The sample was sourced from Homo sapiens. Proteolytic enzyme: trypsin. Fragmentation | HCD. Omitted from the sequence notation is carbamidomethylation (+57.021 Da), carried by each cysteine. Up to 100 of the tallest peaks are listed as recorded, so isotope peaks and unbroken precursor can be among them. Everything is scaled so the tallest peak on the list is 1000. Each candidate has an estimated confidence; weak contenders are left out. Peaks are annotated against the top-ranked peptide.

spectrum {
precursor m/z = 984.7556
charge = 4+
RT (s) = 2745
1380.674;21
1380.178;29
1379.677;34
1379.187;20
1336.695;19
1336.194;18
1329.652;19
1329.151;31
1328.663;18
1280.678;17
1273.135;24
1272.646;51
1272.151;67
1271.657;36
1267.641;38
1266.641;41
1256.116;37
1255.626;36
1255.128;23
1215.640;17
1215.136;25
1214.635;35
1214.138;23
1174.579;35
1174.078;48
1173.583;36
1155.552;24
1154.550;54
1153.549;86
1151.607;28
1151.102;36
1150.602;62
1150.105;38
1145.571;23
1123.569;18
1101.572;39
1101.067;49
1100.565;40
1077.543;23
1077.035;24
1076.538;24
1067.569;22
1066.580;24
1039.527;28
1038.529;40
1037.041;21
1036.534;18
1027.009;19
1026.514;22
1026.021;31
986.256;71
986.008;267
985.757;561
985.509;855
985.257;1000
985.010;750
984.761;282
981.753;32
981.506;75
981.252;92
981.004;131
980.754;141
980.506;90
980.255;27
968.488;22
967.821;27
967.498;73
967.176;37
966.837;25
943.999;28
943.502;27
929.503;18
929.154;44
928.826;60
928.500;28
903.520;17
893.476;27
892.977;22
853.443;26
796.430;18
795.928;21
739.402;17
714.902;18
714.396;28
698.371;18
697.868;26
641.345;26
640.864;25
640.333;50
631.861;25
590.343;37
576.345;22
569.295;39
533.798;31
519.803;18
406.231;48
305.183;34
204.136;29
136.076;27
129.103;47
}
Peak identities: 129.10 y(1)-18, 136.08 immonium Y, 204.14 y(2), 305.18 y(3), 406.23 y(4), 533.80 b(9)^2+, 569.30 y(5), 590.34 b(10)^2+, 631.86 b(11)-18^2+, 640.33 y(6), 640.86 b(11)^2+, 697.87 y(13)^2+, 698.37 y(13)^2+ isotope, 714.40 b(12)^2+, 714.90 b(12)^2+ isotope, 739.40 y(7), 795.93 b(13)^2+, 796.43 b(13)^2+ isotope, 853.44 y(8), 892.98 b(15)^2+, 893.48 b(15)^2+ isotope, 903.52 b(8), 928.50 b(23)^3+, 928.83 b(23)^3+ isotope, 929.15 b(23)^3+ 2nd isotope, 943.50 b(16)^2+, 944.00 b(16)^2+ isotope, 966.84 b(24)^3+, 967.18 b(24)^3+ isotope, 967.50 y(9), 980.26 prec-18^4+, 980.51 prec-17^4+, 980.75 prec-17^4+ isotope, 981.00 prec-17^4+ 2nd isotope, 981.25 prec-17^4+ 3rd isotope, 984.76 prec^4+, 985.01 prec^4+ isotope, 985.26 prec^4+ 2nd isotope, 985.51 prec^4+ 3rd isotope, 1026.02 y(18)^2+, 1026.51 y(18)^2+ isotope, 1027.01 y(18)^2+ 2nd isotope, 1036.53 b(17)^2+, 1037.04 b(17)^2+ isotope, 1038.53 y(10), 1039.53 y(10) isotope, 1066.58 b(9), 1076.54 y(19)^2+, 1077.04 y(19)^2+ isotope, 1077.54 y(19)^2+ 2nd isotope, 1100.57 b(18)^2+, 1101.07 b(18)^2+ isotope, 1101.57 b(18)^2+ 2nd isotope, 1150.11 b(19)^2+, 1150.60 b(19)^2+ isotope, 1151.10 b(19)^2+ 2nd isotope, 1151.61 b(19)^2+ 3rd isotope, 1153.55 y(11), 1154.55 y(11) isotope, 1155.55 y(11) 2nd isotope, 1173.58 y(21)^2+, 1174.08 y(21)^2+ isotope, 1174.58 y(21)^2+ 2nd isotope, 1214.14 b(20)^2+, 1214.64 b(20)^2+ isotope, 1215.14 b(20)^2+ 2nd isotope, 1215.64 b(20)^2+ 3rd isotope, 1255.13 y(22)^2+, 1255.63 y(22)^2+ isotope, 1266.64 y(12), 1267.64 y(12) isotope, 1271.66 b(21)^2+, 1272.15 b(21)^2+ isotope, 1272.65 b(21)^2+ 2nd isotope, 1328.66 y(23)^2+, 1379.19 y(24)^2+, 1379.68 y(24)^2+ isotope, 1380.18 y(24)^2+ 2nd isotope, 1380.67 y(24)^2+ 3rd isotope
Call: LGKRMGFLYLTFYGHTWQVQDKIDANNVAYTTGK - very strong, 99%
Molecular formula: C181H271N47O50S
Monoisotopic mass: 3934.9829 Da
Bonds covered: 24 of 33
Protein: Gamma-butyrobetaine dioxygenase (BBOX1, O75936)
Residues whose order the peaks leave open: L1-L8, G14-H15, G33-K34